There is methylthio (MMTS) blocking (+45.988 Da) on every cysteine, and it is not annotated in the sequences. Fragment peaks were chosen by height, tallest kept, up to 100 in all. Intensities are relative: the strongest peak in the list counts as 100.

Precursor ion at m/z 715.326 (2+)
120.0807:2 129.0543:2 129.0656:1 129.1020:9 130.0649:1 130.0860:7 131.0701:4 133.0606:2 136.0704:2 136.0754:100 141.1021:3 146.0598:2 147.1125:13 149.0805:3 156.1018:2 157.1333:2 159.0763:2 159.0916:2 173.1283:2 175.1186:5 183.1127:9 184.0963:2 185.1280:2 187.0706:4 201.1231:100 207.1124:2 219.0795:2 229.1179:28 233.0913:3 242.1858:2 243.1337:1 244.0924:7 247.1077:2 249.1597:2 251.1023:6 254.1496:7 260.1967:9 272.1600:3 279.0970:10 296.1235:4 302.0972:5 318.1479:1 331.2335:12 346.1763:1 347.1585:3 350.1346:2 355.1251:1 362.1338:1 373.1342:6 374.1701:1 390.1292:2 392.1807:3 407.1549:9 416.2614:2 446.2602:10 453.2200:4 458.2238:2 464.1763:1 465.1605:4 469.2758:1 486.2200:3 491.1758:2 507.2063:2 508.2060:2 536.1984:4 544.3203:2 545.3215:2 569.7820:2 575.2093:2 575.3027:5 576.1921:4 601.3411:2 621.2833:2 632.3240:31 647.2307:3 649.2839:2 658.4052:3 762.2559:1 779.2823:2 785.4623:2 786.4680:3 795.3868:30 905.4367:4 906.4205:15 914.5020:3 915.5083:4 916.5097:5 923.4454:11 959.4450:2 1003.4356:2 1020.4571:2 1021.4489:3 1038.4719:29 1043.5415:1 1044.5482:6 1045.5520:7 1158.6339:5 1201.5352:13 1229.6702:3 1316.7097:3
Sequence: DLYDQYGEDALK (very high, 99%)
Calculated mass: 1428.6409 Da
Bonds covered: 10 of 11
Observed mass: 1428.637 Da
Residues whose order the peaks leave open: D1-L2
Annotated peaks:
136.0754	immonium Y
201.1231	a2
632.3240	y6
795.3868	y7
1038.4719	y9
229.1179	b2
906.4205	y8-NH3
147.1125	y1
1201.5352	y10
331.2335	y3
923.4454	y8
279.0970	internal YD
446.2602	y4
407.1549	internal YDQ
129.1020	y1-H2O
260.1967	y2
244.0924	internal DQ
130.0860	y1-NH3
373.1342	internal GEDA
251.1023	internal YD-CO
302.0972	internal GED
575.3027	y5
187.0706	internal GE
465.1605	internal YGED
905.4367	y8-H2O
453.2200	y8-H2O(2+)
392.1807	b3
1021.4489	y9-NH3
157.1333	internal AL-CO
507.2063	b4
185.1280	internal AL
1020.4571	y9-H2O
159.0763	internal GE-CO
242.1858	y2-H2O
350.1346	internal YGE
464.1763	internal DQYG
374.1701	b3-H2O

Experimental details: The sample is from Marchantia polymorpha. The enzyme used for digestion was trypsin. The mass spectrometer used was Orbitrap Exploris 480, with HCD as the fragmentation method.